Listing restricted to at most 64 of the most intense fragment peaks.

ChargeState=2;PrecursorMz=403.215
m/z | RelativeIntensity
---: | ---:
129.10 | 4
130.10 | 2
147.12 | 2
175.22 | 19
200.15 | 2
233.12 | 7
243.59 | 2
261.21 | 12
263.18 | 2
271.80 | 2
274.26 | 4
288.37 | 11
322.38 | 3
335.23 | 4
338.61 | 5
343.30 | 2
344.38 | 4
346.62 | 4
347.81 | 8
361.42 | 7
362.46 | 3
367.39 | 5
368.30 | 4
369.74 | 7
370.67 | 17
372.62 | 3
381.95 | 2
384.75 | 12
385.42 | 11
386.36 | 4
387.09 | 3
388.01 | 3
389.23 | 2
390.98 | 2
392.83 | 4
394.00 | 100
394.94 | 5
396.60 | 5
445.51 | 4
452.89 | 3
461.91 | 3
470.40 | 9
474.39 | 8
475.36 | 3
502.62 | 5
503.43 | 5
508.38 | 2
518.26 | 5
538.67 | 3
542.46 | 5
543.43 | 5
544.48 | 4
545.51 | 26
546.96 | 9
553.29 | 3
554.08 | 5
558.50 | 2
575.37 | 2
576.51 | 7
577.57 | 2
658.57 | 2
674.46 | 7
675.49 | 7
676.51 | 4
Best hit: MEALSVR
Confidence in the match: 98%
Also possible: -
Explained intensity: 45% | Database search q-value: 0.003 | Protein match: Antitoxin (BatF92_48010, A0A174WRP9) | Residues: 1-7 | Protein's organism: Bacteroides thetaiotaomicron | Order not shown by the fragments: none
Labelled peaks: 175.22 y1, 274.26 y2, 361.42 y3, 474.39 y4, 545.51 y5, 674.46 y6, 261.21 b2, 343.30 y3-H2O, 233.12 a2, 394.00 prec-H2O++, 475.36 y4 iso1

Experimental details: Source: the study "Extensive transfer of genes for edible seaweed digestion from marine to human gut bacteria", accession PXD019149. Sample origin: Bacteroides thetaiotaomicron. Sample details: strain: 3731. Digestion protease: trypsin. MS2 spectra: CID, acquired on LTQ Orbitrap Classic. Fragment tolerance: 0.5 m/z.